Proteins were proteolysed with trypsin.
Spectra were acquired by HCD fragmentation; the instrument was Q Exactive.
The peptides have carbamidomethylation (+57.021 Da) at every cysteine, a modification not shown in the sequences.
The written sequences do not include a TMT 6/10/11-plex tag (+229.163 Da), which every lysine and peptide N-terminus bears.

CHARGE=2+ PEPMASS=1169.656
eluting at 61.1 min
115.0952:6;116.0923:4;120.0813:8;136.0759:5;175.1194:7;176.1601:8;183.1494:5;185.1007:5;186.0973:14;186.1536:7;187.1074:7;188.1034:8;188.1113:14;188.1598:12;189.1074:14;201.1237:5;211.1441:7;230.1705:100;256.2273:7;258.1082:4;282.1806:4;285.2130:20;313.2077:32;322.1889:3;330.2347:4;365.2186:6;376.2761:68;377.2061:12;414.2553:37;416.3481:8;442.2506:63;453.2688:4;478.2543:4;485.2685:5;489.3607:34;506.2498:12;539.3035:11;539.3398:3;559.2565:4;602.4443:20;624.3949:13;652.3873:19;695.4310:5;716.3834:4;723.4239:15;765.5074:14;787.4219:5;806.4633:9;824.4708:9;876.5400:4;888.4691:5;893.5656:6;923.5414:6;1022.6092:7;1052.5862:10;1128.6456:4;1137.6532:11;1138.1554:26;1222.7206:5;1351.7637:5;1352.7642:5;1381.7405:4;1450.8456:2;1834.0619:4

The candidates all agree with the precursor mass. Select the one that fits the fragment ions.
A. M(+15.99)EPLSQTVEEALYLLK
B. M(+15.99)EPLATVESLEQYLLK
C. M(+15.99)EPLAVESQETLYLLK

It is B, M(+15.99)EPLATVESLEQYLLK.

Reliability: very strong
Labelled peaks: intact tag (230.1705), y1 (376.2761), b2-CH4SO (442.2506), y2 (489.3607), prec-CH4SO++ isotope (1138.1554), y3 (602.4443), b4-CH4SO (652.3873), b5-CH4SO (723.4239), y4 (765.5074), b2 (506.2498), b1 (377.2061), b3-CH4SO (539.3035), prec-CH4SO++ (1137.6532), b8-CH4SO (1052.5862), b6-CH4SO (824.4708), y6 (1022.6092), y5 (893.5656), b7-CH4SO (923.5414), y8 (1222.7206), Imm-Y (136.0759), b6 (888.4691), y9 isotope (1352.7642), y9 (1351.7637), b5 (787.4219), int. PLA (282.1806), b11-CH4SO (1381.7405), b4 (716.3834), a2 (478.2543), y5-NH3 (876.5400), y10 (1450.8456)